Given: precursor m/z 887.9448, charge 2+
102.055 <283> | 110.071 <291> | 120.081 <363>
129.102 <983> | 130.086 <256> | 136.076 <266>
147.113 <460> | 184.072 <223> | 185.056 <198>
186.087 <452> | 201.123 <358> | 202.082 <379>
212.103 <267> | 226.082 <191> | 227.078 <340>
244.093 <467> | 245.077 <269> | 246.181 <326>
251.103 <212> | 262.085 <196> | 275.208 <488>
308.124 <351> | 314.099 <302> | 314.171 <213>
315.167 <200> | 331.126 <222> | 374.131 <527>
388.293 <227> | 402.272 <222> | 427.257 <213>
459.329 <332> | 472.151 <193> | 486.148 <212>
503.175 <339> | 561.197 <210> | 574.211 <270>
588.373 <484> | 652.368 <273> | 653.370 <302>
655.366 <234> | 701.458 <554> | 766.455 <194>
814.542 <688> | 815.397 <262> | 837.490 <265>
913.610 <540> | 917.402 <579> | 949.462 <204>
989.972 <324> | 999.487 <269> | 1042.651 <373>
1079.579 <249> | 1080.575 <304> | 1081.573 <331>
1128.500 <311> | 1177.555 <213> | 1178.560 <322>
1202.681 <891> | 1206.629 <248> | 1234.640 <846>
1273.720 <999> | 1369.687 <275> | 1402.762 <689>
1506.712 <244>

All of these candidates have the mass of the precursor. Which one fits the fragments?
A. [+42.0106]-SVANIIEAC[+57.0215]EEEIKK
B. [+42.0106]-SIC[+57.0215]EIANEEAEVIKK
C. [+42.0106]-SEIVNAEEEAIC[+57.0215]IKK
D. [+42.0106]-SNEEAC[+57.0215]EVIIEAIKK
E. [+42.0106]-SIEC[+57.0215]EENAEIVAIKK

Chosen: D ([+42.0106]-SNEEAC[+57.0215]EVIIEAIKK).

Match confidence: 0.99
Ions assigned: {"y1": 147.113, "y2": 275.208, "y3": 388.293, "y4": 459.329, "y5": 588.373, "y6": 701.458, "y7": 814.542, "y8": 913.610, "y9": 1042.651, "y10": 1202.681, "y11": 1273.720, "y12": 1402.762, "b2": 244.093, "y1-H2O": 129.102, "y1-NH3": 130.086, "b2-H2O": 226.082, "a1": 102.055, "int IEA": 314.171, "int IIEA": 427.257}